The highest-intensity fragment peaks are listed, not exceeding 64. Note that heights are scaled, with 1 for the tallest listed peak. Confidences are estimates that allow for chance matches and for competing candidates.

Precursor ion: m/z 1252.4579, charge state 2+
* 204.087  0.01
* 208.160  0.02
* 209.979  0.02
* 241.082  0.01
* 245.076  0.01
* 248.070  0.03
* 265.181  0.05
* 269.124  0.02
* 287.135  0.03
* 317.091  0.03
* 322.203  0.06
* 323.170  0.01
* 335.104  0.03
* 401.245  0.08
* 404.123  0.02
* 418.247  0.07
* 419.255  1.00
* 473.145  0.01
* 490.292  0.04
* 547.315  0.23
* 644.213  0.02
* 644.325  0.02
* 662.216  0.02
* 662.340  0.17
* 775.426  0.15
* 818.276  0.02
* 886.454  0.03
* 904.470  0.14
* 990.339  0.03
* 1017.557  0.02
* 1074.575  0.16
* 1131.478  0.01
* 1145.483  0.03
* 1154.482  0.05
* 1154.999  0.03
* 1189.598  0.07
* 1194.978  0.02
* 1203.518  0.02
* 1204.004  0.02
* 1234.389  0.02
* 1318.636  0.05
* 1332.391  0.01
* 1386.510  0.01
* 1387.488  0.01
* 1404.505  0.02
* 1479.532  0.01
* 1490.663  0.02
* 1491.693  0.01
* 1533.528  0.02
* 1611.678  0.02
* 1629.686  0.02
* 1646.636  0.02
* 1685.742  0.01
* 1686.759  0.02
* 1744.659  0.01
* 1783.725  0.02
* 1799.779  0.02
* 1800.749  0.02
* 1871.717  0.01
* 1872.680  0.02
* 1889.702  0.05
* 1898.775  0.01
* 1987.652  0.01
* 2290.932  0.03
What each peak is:
* 208.160 = y2 +GK(+4.03)
* 265.181 = y3 +G
* 322.203 = y4 +G
* 419.255 = y5 +P
* 490.292 = y6 +A
* 547.315 = y7 +G
* 662.340 = y8 +D
* 775.426 = y9 +L
* 904.470 = y10 +E
* 1017.557 = y11 +L
* 1074.575 = y12 +G
* 1189.598 = y13 +D
* 1318.636 = y14 +E
* 248.070 = b2 +C(+57.02)S
* 335.104 = b3 +S
* 644.325 = y8-H2O
* 886.454 = y10-H2O
* 1783.725 = y19-H2O
* 1898.775 = y21-NH3
* 317.091 = b3-H2O
* 404.123 = b4-H3PO4
* 662.216 = b8-H3PO4
* 245.076 = internal DE
* 269.124 = internal PGGG
Rank 1: C(+57.02)SSS(+79.97)SGGGSS(+79.97)GDEDGLELDGAPGGGK(+4.03) (prob. 20%); C(+57.02)SSSSGGGS(+79.97)S(+79.97)GDEDGLELDGAPGGGK(+4.03) (prob. 20%); C(+57.02)SSS(+79.97)SGGGS(+79.97)SGDEDGLELDGAPGGGK(+4.03) (prob. 20%); C(+57.02)SSSS(+79.97)GGGSS(+79.97)GDEDGLELDGAPGGGK(+4.03) (prob. 15%); another sequence or form (prob. 25%)

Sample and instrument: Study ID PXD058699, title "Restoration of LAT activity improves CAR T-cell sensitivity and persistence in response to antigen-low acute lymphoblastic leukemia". The sample comes from Homo sapiens. Digested with trypsin. Instrument = Q Exactive HF-X. Charge deconvolution was applied to those fragments whose charge was readable.